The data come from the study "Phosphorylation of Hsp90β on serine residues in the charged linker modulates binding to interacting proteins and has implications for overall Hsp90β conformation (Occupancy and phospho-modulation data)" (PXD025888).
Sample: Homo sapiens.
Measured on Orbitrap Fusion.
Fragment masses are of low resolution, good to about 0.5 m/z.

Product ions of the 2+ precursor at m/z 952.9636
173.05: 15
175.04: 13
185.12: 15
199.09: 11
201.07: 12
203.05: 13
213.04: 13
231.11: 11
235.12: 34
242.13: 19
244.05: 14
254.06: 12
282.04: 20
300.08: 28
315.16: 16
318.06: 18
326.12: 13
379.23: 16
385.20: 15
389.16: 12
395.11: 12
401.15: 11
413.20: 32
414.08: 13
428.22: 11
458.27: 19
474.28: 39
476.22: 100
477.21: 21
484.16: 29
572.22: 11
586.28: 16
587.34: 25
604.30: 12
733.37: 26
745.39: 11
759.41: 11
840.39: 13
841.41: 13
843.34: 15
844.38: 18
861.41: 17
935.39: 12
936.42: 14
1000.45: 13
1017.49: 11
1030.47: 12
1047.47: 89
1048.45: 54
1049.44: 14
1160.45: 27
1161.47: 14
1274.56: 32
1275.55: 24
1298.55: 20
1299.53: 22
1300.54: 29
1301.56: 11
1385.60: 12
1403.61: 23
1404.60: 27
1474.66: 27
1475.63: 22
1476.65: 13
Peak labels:
y2 242.13
y3 379.23
y4 476.22
y5 604.30
y6 733.37
y7 861.41
y8 1047.47
y9 1160.45
y10 1274.56
y11 1403.61
y12 1474.66
b2 231.11
b3 318.06
b7 745.39
y5-H2O 586.28
y7-H2O 843.34
y7-NH3 844.38
y8-NH3 1030.47
y11-H2O 1385.60
b2-H2O 213.04
b3-H2O 300.08
b4-H2O 413.20
b5-H2O 484.16
b8-H2O 840.39
b8-NH3 841.41
a2 203.05
a5 474.28
y4 13C 477.21
y8 13C 1048.45
y9 13C 1161.47
y10 13C 1275.55
y12 13C 1475.63
Candidates: {"ETSLAENIWQEQPHSK(+8.01)": "99%"}
PTMs: a heavy SILAC label on K16 | Elemental formula: C76[13C]6H125N21[15N]2O29 | Monoisotopic mass: 1903.9156 Da | Share of listed intensity explained: 62% | Bond coverage: 13 of 15 | Species: Homo sapiens | Measured neutral mass: 1903.913 Da